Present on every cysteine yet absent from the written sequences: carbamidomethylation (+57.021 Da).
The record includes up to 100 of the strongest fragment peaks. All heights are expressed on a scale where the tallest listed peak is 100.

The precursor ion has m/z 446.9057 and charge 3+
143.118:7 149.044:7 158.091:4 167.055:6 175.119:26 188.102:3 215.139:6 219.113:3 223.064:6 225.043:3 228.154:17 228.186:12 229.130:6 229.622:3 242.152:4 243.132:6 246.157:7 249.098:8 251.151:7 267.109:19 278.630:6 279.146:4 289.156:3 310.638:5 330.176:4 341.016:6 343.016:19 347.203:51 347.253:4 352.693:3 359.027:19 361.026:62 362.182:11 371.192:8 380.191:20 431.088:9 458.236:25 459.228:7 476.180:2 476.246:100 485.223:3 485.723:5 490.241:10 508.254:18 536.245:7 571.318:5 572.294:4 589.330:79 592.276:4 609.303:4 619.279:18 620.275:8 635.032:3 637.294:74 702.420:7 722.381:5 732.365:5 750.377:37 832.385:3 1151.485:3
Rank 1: EHLQELLETAR
Est. probability: 0.99
Molecular formula: C57H95N17O20
Bonds covered: 9 of 10
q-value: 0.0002
Organism: Equus caballus
Explained peaks: 476.25 is y4, 589.33 is y5, 637.29 is b5, 347.20 is y3, 750.38 is b6, 175.12 is y1, 458.24 is y4-18, 380.19 is b3, 267.11 is b2, 508.25 is b4, 619.28 is b5-18, 362.18 is b3-18, 490.24 is b4-18, 371.19 is internal LQE, 249.10 is b2-18, 246.16 is y2, 251.15 is internal HL, 702.42 is y6, 243.13 is internal EL, 229.13 is y2-17, 215.14 is internal EL-28, 571.32 is y5-18, 732.37 is b6-18, 722.38 is a6, 310.64 is b5-17^2, 158.09 is y1-17, 330.18 is y3-17, 609.30 is a5, 229.62 is y4-18^2

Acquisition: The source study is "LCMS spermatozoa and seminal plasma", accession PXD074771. Taxon: Equus caballus. Sample details: material: spermatozoa (semen pellet). Proteins were digested with trypsin. Instrument and fragmentation method: Q Exactive HF, HCD.